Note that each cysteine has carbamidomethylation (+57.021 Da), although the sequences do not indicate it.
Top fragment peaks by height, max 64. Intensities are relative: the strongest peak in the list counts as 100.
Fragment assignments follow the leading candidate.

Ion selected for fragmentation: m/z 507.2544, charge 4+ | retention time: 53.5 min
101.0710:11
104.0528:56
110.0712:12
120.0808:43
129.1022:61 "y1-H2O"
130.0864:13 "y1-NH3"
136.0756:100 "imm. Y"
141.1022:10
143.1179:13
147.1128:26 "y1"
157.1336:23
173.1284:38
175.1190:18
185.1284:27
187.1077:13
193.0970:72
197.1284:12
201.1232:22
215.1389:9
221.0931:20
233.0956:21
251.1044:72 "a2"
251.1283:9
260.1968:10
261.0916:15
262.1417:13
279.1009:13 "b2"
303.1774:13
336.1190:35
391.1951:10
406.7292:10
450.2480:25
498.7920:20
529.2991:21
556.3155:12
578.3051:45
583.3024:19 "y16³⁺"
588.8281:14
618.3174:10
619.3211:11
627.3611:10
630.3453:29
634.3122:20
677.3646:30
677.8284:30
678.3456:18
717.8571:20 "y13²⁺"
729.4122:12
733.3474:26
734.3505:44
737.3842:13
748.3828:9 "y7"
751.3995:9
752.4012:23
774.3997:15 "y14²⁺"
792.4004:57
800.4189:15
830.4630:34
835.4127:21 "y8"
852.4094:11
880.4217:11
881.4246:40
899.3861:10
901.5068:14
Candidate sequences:
  DYSIIKENDLSADKDATK (90%)
Mods: none
Elemental formula: C86H140N22O34
Monoisotopic mass: 2024.9902 Da
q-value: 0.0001
Precursor neutral mass: 2024.988 Da
Another precursor seems to contribute: LATVTPGDLK [z=2] - 185.1284 = b2; 260.1968 = y2; 529.2991 = y5; 630.3453 = y6; 729.4122 = y7; 830.4630 = y8

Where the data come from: Proteins were subjected to digestion with trypsin. Acquired on Orbitrap Exploris 480 with HCD.